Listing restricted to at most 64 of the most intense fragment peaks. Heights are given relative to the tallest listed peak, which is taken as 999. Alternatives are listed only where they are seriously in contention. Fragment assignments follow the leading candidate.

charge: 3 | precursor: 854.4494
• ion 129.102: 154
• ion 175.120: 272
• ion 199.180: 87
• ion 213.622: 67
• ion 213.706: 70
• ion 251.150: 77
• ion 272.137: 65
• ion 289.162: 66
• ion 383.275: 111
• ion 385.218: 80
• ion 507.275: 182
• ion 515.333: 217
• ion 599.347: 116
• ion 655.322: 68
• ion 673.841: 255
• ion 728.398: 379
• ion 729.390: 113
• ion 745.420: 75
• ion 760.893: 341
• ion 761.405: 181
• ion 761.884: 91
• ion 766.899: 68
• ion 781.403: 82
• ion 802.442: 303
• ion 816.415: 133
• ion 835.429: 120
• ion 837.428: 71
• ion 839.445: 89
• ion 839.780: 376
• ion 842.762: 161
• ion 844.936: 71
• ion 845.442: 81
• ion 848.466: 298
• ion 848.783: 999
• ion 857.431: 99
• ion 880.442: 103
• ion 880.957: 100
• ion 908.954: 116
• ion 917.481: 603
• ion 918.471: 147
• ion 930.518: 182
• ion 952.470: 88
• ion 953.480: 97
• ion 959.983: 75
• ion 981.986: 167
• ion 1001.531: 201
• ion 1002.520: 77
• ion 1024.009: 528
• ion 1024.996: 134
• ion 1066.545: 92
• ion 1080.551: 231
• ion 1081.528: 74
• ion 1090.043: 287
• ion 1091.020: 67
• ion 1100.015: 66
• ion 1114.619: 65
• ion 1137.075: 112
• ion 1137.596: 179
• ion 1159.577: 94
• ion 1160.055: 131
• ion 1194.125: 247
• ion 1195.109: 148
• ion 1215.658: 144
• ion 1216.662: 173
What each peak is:
- y1 +R, 175.120
- y2 +N, 289.162
- y4 +IL, 515.333
- y6 +TE, 745.420
- y7 +G, 802.442
- y8 +Q, 930.518
- y9 +A, 1001.531
- y10 +L, 1114.619
- y11 +T, 1215.658
- y16^2, 917.481
- y17^2 +E, 981.986
- y19^2 +SE, 1090.043
- b3 +IIR, 383.275
- b5 +SE, 599.347
- b6 +E, 728.398
- b7 +E, 857.431
- b8^2 +R, 507.275
- b11^2 +FGE, 673.841
- b14^2 +TLA, 816.415
- b15^2 +Q, 880.442
- b16^2 +G, 908.954
- b18^2 +TE, 1024.009
- b19^2 +I, 1080.551
- b20^2 +L, 1137.075
- b21^2 +N, 1194.125
- y2-17, 272.137
- y3-17, 385.218
- y19-17^2, 1081.528
- y20-17^2, 1159.577
- a2, 199.180
- prec-17^3, 848.783
- y11 13C, 1216.662
Suggested sequence: IIRSEEERFGETLAQGTEILNR
Chance of being right: 99%
Error: +0.7 ppm
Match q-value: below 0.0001
Residues whose order the peaks leave open: I1-R3, S4-E5, F9-E11, T17-E18

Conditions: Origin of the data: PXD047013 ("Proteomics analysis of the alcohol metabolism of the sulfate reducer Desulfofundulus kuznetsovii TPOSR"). The sample was sourced from Desulfofundulus sp. TPOSR. Digestion enzyme: trypsin. Mass spectrometer: Orbitrap Exploris 480. Fragmentation method: HCD.